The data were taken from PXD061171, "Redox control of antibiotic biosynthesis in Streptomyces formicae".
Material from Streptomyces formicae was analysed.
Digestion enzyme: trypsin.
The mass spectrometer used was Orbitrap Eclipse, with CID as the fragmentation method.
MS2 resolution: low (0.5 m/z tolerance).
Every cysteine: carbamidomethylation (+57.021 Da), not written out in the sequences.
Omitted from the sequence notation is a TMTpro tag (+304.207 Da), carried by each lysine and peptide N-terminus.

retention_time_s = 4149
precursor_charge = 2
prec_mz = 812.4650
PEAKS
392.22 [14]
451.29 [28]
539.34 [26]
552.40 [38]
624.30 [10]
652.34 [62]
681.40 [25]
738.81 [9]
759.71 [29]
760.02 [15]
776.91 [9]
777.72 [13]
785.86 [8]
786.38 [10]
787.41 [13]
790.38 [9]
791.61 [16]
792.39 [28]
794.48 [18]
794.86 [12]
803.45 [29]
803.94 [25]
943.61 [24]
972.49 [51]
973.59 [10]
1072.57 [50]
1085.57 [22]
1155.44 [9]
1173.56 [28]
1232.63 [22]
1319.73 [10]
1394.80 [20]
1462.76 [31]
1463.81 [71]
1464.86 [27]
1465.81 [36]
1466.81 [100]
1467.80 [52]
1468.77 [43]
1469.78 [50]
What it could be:
1. SFLYQETK (99%)
Modifications: only the fixed ones
Formula: C63[13C]14H120N12[15N]4O21
Monoisotopic mass: 1622.9165 Da
Mass error: -0.7 ppm
Cleavages seen: 6 of 7
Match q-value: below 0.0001
Residues whose order the peaks leave open: Y4-Q5
Annotation: 392.22 is b1 | 451.29 is y1 | 539.34 is b2 | 552.40 is y2 | 624.30 is a3 | 652.34 is b3 | 681.40 is y3 | 787.41 is a4 | 792.39 is y4-NH3 | 803.45 is precursor-H2O^2 | 943.61 is b5 | 972.49 is y5 | 973.59 is y5+i | 1072.57 is b6 | 1085.57 is y6 | 1173.56 is b7 | 1232.63 is y7